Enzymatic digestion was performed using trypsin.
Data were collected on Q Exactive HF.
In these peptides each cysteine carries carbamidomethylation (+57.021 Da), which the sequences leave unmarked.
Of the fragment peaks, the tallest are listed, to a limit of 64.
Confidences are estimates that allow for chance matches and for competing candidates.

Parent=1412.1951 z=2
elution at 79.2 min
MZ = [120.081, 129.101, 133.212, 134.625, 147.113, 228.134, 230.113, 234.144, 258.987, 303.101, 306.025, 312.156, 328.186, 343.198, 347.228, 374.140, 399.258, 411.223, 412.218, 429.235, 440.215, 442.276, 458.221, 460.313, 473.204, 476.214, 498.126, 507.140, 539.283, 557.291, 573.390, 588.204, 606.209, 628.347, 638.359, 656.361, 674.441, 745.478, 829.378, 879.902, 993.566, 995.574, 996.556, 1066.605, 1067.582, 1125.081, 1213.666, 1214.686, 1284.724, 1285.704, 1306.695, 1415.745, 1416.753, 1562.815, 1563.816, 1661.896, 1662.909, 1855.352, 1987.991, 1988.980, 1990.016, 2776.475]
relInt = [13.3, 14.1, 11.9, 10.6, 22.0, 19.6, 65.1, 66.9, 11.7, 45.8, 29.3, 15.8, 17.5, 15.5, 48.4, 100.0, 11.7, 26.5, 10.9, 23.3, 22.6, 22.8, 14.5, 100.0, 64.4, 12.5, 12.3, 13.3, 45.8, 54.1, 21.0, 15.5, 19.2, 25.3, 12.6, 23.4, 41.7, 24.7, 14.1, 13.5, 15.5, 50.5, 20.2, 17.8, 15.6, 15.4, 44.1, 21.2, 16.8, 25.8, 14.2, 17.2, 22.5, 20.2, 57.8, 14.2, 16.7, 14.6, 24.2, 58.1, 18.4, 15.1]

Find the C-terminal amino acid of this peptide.
K = lysine.

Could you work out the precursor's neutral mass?
Take the m/z, subtract 1.00728, multiply what remains by 2, and you get 2822.376 Da.

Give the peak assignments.
y1: 147.113
y2: 234.144
y3: 347.228
y4: 460.313
y5: 573.390
y6: 674.441
y7: 745.478
y9: 995.574
y10: 1066.605
y11: 1213.666
y12: 1284.724
y13: 1415.745
y14: 1562.815
y15: 1661.896
b3: 328.186
b4: 429.235
b5: 557.291
b6: 656.361
y1-H2O: 129.101
b4-H2O: 411.223
b5-H2O: 539.283
b6-H2O: 638.359
int(QV): 228.134
int(TQ): 230.113
int(LTQ): 343.198
int(ATII): 399.258
int(DLTQ): 458.221
int(TQVM(+15.99)): 476.214
int(M(+15.99)DDE): 507.140
immonium F: 120.081
y13 13C: 1416.753
y15 13C: 1662.909

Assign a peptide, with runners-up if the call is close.
VDLTQVM(+15.99)DDEVFMAFASYATIILSK, probability 0.99